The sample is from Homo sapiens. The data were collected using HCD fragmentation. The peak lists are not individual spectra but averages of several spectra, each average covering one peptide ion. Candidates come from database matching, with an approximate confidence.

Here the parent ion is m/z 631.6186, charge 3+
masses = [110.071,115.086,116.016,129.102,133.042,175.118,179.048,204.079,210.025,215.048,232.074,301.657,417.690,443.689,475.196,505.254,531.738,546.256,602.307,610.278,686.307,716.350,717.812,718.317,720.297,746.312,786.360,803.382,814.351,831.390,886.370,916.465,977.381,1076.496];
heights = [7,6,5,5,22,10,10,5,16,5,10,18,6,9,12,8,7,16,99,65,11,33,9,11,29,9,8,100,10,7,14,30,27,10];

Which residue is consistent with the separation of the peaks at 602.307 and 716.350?
Gap: 114.043 | Match: asparagine (N) | Residue mass: 114.043

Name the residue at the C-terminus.
That is arginine (R).

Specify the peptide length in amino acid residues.
Residue count: 17.

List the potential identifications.
1. AC[+57.0215]DKSTGPC[+57.0215]ISNPC[+57.0215]GLR (confidence 99%)

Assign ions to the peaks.
y1 (175.118), y4 (505.254), y5 (602.307), y5++ (301.657), y6 (716.350), y7 (803.382), y8 (916.465), y9 (1076.496), y15++ (831.390), b2 (232.074), b4 (475.196), b7 (720.297), b9 (977.381), y7-NH3 (786.360), a2 (204.079), imm. C(cam) (133.042)

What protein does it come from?
Keratin, type I cuticular Ha3-I (KRT33A, O76009), residues 377 to 393.